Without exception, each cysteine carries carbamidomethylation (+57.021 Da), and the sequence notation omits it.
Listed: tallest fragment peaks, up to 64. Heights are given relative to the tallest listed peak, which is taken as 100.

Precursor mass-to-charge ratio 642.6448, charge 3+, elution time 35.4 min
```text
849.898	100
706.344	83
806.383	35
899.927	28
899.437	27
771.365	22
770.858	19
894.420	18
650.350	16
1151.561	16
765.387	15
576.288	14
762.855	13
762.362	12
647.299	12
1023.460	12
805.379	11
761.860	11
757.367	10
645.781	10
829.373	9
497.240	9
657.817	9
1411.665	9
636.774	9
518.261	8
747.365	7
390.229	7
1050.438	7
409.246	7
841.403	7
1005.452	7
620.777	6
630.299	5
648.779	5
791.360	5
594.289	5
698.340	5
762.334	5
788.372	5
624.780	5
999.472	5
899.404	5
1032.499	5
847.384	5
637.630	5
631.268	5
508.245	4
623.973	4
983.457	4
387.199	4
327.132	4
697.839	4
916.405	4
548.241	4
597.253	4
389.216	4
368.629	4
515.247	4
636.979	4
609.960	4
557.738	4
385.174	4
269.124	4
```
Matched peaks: y3 409.246; y6 650.350; y7 765.387; y8 894.420; y9 1023.460; y10 1151.561; y10 2+ 576.288; y11 2+ 657.817; y12 1411.665; y12 2+ 706.344; y13 2+ 770.858; y14 2+ 806.383; y15 2+ 849.898; y16 2+ 899.437; b6 515.247; b10 1032.499; y7-H2O 747.365; y9-H2O 1005.452; y12-NH3 2+ 697.839; y13-H2O 2+ 761.860; y13-NH3 2+ 762.362; b6-H2O 497.240; b7-H2O 594.289; b10-NH3 2+ 508.245; precursor-NH3 3+ 636.979; int SAEP 385.174; int PYK 389.216; int EPYK 518.261; int PYKEED 762.334; y12-NH3 2+ isotope 698.340; y13 2+ isotope 771.365
Top candidate: GAVSAEPYKEEDAT(-18.01)SYVK
Confidence: 0.50
Other possibilities: GAVSAEPYKEEDATS(-18.01)YVK [0.35]; anything else [0.15]
The site of the modification is ambiguous.

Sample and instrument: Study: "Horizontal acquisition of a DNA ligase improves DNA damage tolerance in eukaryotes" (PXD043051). Taxonomy: Adineta vaga. Sample conditions: material: whole animal soluble protein extract. The sample was digested using trypsin. Spectrometer: timsTOF Pro.